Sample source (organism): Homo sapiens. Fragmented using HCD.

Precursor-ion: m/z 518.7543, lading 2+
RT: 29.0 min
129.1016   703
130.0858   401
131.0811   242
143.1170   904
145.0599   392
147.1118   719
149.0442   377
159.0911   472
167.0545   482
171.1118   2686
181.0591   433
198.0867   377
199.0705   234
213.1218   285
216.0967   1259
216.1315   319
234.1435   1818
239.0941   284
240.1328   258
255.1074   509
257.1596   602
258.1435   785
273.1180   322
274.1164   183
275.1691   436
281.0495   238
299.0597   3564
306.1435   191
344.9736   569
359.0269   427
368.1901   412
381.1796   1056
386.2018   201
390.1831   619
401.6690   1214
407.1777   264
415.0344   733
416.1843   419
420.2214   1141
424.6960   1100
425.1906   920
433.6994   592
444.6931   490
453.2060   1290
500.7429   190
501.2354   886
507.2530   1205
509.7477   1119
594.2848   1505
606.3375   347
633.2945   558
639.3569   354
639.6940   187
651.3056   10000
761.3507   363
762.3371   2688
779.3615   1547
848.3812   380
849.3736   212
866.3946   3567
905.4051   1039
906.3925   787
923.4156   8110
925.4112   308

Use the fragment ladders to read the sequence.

Precursor m/z 518.7543 at 2+ works out to 1035.494 Da neutral mass.

y series, C-terminal residue first, counted from water plus a proton (19.018):
y1 147.1118: +128.0940 = K
y2 234.1435: +87.0317 = S
y3 420.2214: +186.0779 = W
y4 507.2530: +87.0316 = S
y5 594.2848: +87.0318 = S
y6 651.3056: +57.0208 = G
y7 779.3615: +128.0559 = Q
y8 866.3946: +87.0331 = S
y9 923.4156: +57.0210 = G
Step from the final y ion to the whole peptide (MH+): 113.09 = L/I

b series read N-terminus first; origin at a proton (1.007):
b2 171.1118: +170.1045 = a gap consistent with A + V, or G + L/I
b3 258.1435: +87.0317 = S
b4 386.2018: +128.0583 = Q

The matching sequence is LGSQGSSWSK, which has a calculated mass of 1035.499 Da. These steps cannot tell L from I.

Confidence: 0.99
Labelled peaks:
- 147.11: y1 +K
- 234.14: y2 +S
- 420.22: y3 +W
- 507.25: y4 +S
- 594.28: y5 +S
- 651.31: y6 +G
- 779.36: y7 +Q
- 390.18: y7²⁺
- 866.39: y8 +S
- 433.70: y8²⁺
- 923.42: y9 +G
- 171.11: b2 +LG
- 258.14: b3 +S
- 386.20: b4 +Q
- 129.10: y1-H2O
- 130.09: y1-NH3
- 216.13: y2-H2O
- 633.29: y6-H2O
- 761.35: y7-H2O
- 762.34: y7-NH3
- 381.18: y7-H2O²⁺
- 848.38: y8-H2O
- 849.37: y8-NH3
- 424.70: y8-H2O²⁺
- 425.19: y8-NH3²⁺
- 905.41: y9-H2O
- 906.39: y9-NH3
- 453.21: y9-H2O²⁺
- 240.13: b3-H2O
- 368.19: b4-H2O
- 143.12: a2
- 509.75: parent-H2O²⁺
- 145.06: internal-GS
- 198.09: internal-SQ-H2O
- 216.10: internal-SQ
- 255.11: internal-GSQ-H2O
- 273.12: internal-GSQ
- 274.12: internal-SW
- 159.09: W immonium